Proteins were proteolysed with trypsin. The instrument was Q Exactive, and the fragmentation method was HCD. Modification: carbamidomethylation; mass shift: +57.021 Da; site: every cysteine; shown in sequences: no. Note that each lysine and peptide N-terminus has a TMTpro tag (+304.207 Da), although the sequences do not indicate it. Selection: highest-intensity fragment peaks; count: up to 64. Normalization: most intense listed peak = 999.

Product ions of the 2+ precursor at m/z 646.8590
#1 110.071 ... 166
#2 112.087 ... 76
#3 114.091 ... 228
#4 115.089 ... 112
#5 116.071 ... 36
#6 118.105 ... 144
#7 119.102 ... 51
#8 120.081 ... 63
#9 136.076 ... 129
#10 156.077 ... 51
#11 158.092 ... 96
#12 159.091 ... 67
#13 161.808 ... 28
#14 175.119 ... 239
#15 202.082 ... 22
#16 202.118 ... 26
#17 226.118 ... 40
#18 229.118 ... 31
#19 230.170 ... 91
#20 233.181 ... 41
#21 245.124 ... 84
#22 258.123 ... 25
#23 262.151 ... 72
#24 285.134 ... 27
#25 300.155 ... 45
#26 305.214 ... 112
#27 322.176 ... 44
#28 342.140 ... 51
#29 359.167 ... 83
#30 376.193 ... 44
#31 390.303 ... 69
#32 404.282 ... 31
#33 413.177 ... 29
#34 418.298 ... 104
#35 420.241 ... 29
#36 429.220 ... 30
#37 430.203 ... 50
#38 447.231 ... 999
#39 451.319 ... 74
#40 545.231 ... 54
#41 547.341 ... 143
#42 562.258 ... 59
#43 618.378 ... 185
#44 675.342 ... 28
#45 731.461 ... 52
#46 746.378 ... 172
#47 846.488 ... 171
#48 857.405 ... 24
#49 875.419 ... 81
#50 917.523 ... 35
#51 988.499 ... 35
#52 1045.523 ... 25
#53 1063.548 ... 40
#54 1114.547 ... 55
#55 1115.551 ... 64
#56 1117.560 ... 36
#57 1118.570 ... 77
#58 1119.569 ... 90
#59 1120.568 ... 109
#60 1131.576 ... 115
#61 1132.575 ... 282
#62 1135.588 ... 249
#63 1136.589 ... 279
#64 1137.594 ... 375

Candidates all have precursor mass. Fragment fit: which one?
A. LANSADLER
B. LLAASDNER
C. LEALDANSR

The answer is C, LEALDANSR.

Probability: 99%
Identified fragments:
imm. R-NH3 112.09
y1-NH3+ 158.09
y1+ 175.12
int NS 202.08
int LD 229.12
y2-NH3+ 245.12
y2+ 262.15
int ALD 300.16
intact tag 305.21
y3-NH3+ 359.17
y3+ 376.19
a1+ 390.30
b1+ 418.30
y4-H2O+ 429.22
y4-NH3+ 430.20
y4+ 447.23
y5-NH3+ 545.23
b2+ 547.34
y5+ 562.26
b3+ 618.38
y6+ 675.34
b4+ 731.46
y7+ 746.38
b5+ 846.49
y8-H2O+ 857.41
y8+ 875.42
b6+ 917.52